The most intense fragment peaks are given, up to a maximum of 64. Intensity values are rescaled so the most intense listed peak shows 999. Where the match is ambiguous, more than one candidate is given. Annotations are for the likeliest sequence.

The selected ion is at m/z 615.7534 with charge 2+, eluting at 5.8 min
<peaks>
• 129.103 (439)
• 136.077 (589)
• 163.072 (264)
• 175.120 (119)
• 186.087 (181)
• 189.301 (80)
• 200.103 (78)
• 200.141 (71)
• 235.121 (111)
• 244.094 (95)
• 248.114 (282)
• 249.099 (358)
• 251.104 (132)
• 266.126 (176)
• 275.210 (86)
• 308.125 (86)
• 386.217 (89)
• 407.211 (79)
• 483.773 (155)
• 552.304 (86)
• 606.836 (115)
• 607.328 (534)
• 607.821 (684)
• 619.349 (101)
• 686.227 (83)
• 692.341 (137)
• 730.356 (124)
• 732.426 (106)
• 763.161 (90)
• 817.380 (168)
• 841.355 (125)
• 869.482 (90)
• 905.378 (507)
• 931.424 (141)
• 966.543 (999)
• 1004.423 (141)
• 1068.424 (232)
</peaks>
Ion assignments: 163.072 = y2, 905.378 = b8, 1068.424 = b9, 308.125 = y3-18, 136.077 = Y immonium
Proposed peptides:
1) KGQEM[Oxidation]EGEYSG	60%
Neutral mass: 1229.492 Da

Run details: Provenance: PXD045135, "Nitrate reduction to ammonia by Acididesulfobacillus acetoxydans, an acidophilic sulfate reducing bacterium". Organism: Acididesulfobacillus acetoxydans. The sample: strain: DSM 29876; material: cells; medium: anoxic basal medium with glycerol and yeast extract; time: mid-exponential phase; treatment: sulfate as electron acceptor (20 mM sulfate). Protein cleavage by trypsin. MS/MS on Orbitrap Exploris 480, fragmentation by HCD.